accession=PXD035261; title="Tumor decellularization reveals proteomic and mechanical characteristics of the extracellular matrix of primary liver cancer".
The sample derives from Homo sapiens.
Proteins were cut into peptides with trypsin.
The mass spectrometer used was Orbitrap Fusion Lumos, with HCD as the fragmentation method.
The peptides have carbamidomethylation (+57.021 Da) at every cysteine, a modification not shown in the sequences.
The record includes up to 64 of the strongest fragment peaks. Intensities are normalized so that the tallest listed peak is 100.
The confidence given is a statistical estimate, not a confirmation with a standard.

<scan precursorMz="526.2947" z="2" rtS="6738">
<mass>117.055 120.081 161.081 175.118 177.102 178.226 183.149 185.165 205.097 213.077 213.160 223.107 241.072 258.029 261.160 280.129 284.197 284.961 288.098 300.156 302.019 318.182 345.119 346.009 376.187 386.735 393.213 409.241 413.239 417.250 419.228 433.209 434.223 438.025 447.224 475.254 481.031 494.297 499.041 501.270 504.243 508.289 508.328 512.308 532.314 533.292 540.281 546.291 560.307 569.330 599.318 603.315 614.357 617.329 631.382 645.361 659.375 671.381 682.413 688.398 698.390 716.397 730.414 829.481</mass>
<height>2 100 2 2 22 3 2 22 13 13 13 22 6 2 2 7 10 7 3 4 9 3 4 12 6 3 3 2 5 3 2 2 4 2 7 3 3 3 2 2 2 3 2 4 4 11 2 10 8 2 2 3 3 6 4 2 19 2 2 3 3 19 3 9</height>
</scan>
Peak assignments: [(120.081, "imm(F)"), (185.165, "a2"), (205.097, "y2-18"), (213.160, "b2"), (223.107, "y2"), (261.160, "internal FL"), (280.129, "y3"), (284.197, "b3"), (300.156, "internal ALD"), (318.182, "internal FLG"), (376.187, "internal LDF"), (393.213, "y4"), (413.239, "internal IALD"), (433.209, "internal DFLG"), (447.224, "internal ALDF"), (494.297, "b5-18"), (512.308, "b5"), (540.281, "y5"), (631.382, "a6"), (659.375, "b6"), (829.481, "b8")]
Assignment: VIALDFLGFG
How sure: 0.99
Competing matches: nothing close
Mods: none
Share of listed intensity explained: 55%
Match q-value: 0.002
Taxon: Homo sapiens
Order not fixed by the main ion series: V1-I2, L4-D5, F9-G10